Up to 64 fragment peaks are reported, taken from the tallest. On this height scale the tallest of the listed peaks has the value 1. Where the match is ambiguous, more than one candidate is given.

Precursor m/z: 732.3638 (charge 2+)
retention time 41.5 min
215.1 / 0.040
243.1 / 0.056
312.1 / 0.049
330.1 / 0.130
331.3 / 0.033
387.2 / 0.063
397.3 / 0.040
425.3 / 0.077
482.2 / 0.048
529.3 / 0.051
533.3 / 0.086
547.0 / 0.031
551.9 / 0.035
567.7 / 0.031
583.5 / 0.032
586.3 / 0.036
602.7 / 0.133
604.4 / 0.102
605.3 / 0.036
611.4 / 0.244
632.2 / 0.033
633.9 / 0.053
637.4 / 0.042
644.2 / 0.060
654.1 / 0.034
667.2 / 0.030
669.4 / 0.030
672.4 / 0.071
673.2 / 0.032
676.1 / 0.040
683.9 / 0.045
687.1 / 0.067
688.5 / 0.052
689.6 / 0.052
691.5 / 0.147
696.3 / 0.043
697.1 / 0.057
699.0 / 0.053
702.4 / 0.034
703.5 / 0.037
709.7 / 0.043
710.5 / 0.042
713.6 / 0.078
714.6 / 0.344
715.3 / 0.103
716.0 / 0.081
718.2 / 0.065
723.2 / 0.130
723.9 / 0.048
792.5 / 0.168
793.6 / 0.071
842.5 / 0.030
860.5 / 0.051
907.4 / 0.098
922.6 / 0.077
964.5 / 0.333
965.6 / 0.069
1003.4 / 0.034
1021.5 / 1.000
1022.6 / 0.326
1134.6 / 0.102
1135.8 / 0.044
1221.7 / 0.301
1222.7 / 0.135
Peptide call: IESIGGDTSASDALK, 0.99
PTMs: none
Elemental formula: C60H102N16O26
Calculated monoisotopic mass: 1462.7151 Da
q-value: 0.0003
Protein match: Raffinose/stachyose/melibiose transport system substrate-binding protein (SAMN02745229_01877, A0A1M5Z072)
Location: 79-93
Organism: Butyrivibrio fibrisolvens
Neutral mass: 1462.713 Da
Peak identities: 215.1: a2+, 243.1: b2+, 330.1: b3+, 331.3: y3+, 425.3: b4-H2O+, 529.3: a6+, 533.3: y5+, 604.4: y6+, 605.3: y6+ iso1, 611.4: y13++, 672.4: b7+, 676.1: y14++, 691.5: y7+, 723.2: precursor-H2O++, 792.5: y8+, 793.6: y8+ iso1, 842.5: b9-H2O+, 860.5: b9+, 907.4: y9+, 964.5: y10+, 965.6: y10+ iso1, 1021.5: y11+, 1022.6: y11+ iso1, 1134.6: y12+, 1135.8: y12+ iso1, 1221.7: y13+, 1222.7: y13+ iso1

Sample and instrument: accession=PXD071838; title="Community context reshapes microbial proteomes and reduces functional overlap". Protease: trypsin. Ion dissociation was performed by CID. The fragment scans are low resolution (about ±0.5 m/z).